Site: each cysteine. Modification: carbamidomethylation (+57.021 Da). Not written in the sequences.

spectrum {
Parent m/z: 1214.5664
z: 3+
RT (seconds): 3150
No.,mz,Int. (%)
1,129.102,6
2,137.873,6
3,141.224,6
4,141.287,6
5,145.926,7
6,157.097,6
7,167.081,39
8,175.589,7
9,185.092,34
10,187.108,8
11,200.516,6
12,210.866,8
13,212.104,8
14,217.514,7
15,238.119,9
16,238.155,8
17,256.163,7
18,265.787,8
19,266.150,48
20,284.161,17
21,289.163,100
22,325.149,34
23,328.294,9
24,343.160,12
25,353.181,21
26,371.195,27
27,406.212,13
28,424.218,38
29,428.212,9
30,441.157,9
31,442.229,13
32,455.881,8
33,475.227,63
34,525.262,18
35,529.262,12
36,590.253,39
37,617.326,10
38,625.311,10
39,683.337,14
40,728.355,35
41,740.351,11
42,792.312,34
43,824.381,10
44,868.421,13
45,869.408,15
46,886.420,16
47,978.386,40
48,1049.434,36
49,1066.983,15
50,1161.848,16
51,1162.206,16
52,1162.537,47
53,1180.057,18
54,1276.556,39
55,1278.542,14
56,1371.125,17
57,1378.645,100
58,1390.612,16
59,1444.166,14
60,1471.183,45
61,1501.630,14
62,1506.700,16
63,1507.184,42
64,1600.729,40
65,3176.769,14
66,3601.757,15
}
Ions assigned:
y3: 289.163
y5: 475.227
y5++: 238.119
y6: 590.253
y8: 792.312
y9: 978.386
y10: 1049.434
y13: 1276.556
y14: 1390.612
y22++: 1180.057
y25++: 1378.645
y27++: 1471.183
y28++: 1506.700
y30++: 1600.729
b4: 343.160
b5: 442.229
b6: 529.262
b10: 886.420
y15-NH3: 1501.630
b4-H2O: 325.149
b5-H2O: 424.218
b8-H2O: 683.337
b9-H2O: 740.351
b10-H2O: 868.421
b10-NH3: 869.408
int(SP-CO): 157.097
int(SP-H2O): 167.081
int(SP): 185.092
int(SV): 187.108
int(PN): 212.104
int(PSV-H2O): 266.150
int(PSV): 284.161
int(EQL-H2O): 353.181
int(EQL): 371.195
int(PNWNL): 625.311
Best match: ASPSVSTAGQPNWNLDEQLKQNGGLAWSDDADGGR (0.90)
Modified residues: none
Chemical formula: C153H233N47O57
Theoretical neutral mass: 3640.6778 Da
Measured neutral mass: 3640.677 Da

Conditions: The sample was prepared from Homo sapiens. The digest was prepared with trypsin. Peptide fragmentation: HCD.